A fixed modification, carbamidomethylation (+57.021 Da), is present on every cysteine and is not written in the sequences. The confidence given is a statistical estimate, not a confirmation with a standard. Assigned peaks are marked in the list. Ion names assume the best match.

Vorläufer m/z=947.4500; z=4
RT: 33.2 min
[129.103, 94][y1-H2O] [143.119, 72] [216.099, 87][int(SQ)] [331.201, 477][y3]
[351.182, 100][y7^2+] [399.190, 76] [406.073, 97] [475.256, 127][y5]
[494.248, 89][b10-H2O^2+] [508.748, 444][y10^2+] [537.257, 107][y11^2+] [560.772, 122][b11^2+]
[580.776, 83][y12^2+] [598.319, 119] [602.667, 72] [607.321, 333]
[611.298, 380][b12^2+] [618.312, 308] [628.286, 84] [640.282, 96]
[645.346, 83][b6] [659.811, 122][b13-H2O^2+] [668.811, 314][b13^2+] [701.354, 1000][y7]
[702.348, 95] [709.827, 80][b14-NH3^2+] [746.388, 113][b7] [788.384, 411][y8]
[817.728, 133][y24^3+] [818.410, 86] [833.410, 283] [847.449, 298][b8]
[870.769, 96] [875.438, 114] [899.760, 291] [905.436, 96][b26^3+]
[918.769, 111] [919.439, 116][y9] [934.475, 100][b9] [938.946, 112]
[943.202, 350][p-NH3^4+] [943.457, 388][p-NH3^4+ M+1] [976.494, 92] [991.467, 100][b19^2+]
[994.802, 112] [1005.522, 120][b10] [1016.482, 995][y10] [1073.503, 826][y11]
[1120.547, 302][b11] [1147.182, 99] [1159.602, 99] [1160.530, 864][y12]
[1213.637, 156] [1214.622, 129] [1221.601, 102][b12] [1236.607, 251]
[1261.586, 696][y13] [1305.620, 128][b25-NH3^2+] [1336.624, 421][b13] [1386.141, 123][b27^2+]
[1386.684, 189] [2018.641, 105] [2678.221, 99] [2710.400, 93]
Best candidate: KGLSQMTTSADTDVDTSKDKTESVTSGPMSPEGSPSK
Probability correct: 90%
Modified residues: none
Molecular formula: C153H256N42O65S2
Calculated monoisotopic mass: 3785.7459 Da
Protein: Beta-adducin (ADD2, P35612)
Species: Homo sapiens
Measured neutral mass: 3785.771 Da
Order not shown by the fragments: K1-M6, V14-D19, K20-V24, P31-E32, G33-S34, P35-K37

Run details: Taxonomy: Homo sapiens. Peptide fragmentation: HCD.